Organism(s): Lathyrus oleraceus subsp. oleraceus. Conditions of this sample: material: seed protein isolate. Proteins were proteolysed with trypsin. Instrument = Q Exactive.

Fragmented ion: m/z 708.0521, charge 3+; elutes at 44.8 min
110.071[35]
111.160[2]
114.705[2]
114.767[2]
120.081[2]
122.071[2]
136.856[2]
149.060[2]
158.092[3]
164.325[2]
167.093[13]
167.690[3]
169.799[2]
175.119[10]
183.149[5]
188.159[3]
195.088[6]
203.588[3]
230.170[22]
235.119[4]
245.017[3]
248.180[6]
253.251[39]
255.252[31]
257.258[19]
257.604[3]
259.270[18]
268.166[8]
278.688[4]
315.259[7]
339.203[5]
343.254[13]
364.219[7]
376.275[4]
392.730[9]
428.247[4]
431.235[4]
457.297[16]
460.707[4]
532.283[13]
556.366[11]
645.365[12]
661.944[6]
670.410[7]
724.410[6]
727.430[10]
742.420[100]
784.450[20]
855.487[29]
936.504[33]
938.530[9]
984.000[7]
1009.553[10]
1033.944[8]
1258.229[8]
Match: [+229.1629]-INVNGGAM[+15.9949]AIGHPLGATGAR - high, 99%
Mods: a TMT 6/10/11-plex tag on the N-terminus and oxidation on M8
Chemical formula: C87[13C]4H153N28[15N]O27S
Calculated mass: 2121.1316 Da
Precursor mass error: +1.4 ppm
Bond coverage: 12 of 19
Protein's organism: Pisum sativum
Measured neutral mass: 2121.134 Da
Identified fragments:
* 175.119 = y1
* 532.283 = y6
* 645.365 = y7
* 742.420 = y8
* 936.504 = y10
* 343.254 = b1
* 457.297 = b2
* 556.366 = b3
* 670.410 = b4
* 727.430 = b5
* 784.450 = b6
* 855.487 = b7
* 158.092 = y1-NH3
* 724.410 = y8-H2O
* 431.235 = y9-H2O^2+
* 938.530 = b8-CH4SO
* 315.259 = a1
* 167.093 = int. GH-CO
* 195.088 = int. GH
* 235.119 = int. HP
* 268.166 = int. PLG
* 339.203 = int. PLGA
* 110.071 = Imm-H
* 230.170 = intact tag